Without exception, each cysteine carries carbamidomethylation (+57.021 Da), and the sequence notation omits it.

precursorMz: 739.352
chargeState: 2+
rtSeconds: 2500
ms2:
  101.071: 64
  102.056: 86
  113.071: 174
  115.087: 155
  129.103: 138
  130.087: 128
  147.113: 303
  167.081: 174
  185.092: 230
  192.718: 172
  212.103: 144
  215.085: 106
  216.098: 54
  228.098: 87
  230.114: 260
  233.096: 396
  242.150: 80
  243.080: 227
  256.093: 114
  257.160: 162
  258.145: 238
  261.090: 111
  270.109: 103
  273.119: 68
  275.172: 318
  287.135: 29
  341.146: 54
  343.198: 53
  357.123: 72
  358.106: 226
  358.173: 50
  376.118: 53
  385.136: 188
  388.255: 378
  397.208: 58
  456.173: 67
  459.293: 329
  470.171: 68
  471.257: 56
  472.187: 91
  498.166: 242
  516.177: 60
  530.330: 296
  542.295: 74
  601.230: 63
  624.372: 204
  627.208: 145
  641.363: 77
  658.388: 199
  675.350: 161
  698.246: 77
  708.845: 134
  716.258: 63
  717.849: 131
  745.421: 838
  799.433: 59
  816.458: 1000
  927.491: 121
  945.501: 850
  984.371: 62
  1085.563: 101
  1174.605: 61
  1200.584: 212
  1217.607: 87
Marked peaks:
m/z 147.113: y1 +K
m/z 275.172: y2 +Q
m/z 388.255: y3 +L
m/z 459.293: y4 +A
m/z 530.330: y5 +A
m/z 658.388: y6 +Q
m/z 745.421: y7 +S
m/z 816.458: y8 +A
m/z 945.501: y9 +E
m/z 1217.607: y11 +DR(+0.98)
m/z 261.090: b2 +EM
m/z 376.118: b3 +D
m/z 129.103: y1-H2O
m/z 130.087: y1-NH3
m/z 257.160: y2-H2O
m/z 258.145: y2-NH3
m/z 641.363: y6-NH3
m/z 799.433: y8-NH3
m/z 927.491: y9-H2O
m/z 1085.563: y10-NH3
m/z 1200.584: y11-NH3
m/z 243.080: b2-H2O
m/z 358.106: b3-H2O
m/z 516.177: b4-NH3
m/z 716.258: b6-NH3
m/z 102.056: a1
m/z 233.096: a2
m/z 216.098: internal SQ
m/z 242.150: internal LQ
m/z 273.119: internal DR(+0.98)
m/z 287.135: internal R(+0.98)E
m/z 358.173: internal R(+0.98)EA
m/z 101.071: Q immonium
Assignment: EMDR(+0.98)EASQAALQK (prob. 0.99)
Mods: citrullination on R4; Molecular formula: C59H100N18O24S; Monoisotopic mass: 1476.6879 Da; Share of listed intensity explained: 66%; Measured neutral mass: 1476.689 Da; Order taken from the database: E1-M2

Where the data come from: The sample under study is from Homo sapiens. Experimental condition: material: saliva; clinical group: healthy; fraction: 4. The proteins underwent trypsin digestion. Peptides were fragmented with HCD.